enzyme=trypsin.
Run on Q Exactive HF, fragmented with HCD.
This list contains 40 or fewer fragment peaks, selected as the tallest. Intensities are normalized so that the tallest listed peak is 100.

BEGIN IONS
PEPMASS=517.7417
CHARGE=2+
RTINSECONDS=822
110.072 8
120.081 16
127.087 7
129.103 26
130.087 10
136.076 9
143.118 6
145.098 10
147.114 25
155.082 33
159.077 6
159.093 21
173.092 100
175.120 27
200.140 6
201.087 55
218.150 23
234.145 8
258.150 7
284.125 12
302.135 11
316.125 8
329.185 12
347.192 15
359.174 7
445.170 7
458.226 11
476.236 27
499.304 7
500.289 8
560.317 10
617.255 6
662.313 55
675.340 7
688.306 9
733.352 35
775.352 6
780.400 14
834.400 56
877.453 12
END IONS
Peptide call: AETAWEEAK
Confidence: 0.99
Modifications: none
Chemical formula: C45H67N11O17
Calculated monoisotopic mass: 1033.4716 Da
Precursor error: -2.7 ppm
Share of listed intensity explained: 70%
Backbone bonds with an ion: 7 of 8
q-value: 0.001
Order not shown by the fragments: A1-E2
Peak identities: a2 (173.092) | y7 (834.400) | y5 (662.313) | b2 (201.087) | y6 (733.352) | y4 (476.236) | y1-H2O (129.103) | y1 (147.114) | y2 (218.150) | Imm-W (159.093) | y3 (347.192) | b3-H2O (284.125) | y3-H2O (329.185) | b3 (302.135) | y4-H2O (458.226) | y1-NH3 (130.087) | internal-WEE (445.170) | internal-TAW (359.174) | y2-H2O (200.140)